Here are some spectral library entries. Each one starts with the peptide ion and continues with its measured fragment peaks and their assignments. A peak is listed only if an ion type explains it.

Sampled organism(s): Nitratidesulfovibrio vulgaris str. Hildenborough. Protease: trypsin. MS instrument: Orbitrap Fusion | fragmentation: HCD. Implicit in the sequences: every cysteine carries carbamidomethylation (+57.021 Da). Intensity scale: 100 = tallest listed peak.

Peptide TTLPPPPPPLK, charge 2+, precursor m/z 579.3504
129.1030 (9.92%) (y(1)-H2O)
185.0929 (13.10%) (b(2)-H2O)
203.1036 (6.65%) (b(2))
298.1782 (10.86%) (b(3)-H2O)
324.7087 (12.26%) (y(6)²⁺)
373.2352 (46.73%) (y(7)²⁺)
421.7619 (100.00%) (y(8)²⁺)
454.3042 (28.56%) (y(4))
551.3577 (33.52%) (y(5))
648.4116 (99.51%) (y(6))
745.4638 (49.07%) (y(7))
842.5167 (31.45%) (y(8))
Est. probability: 0.99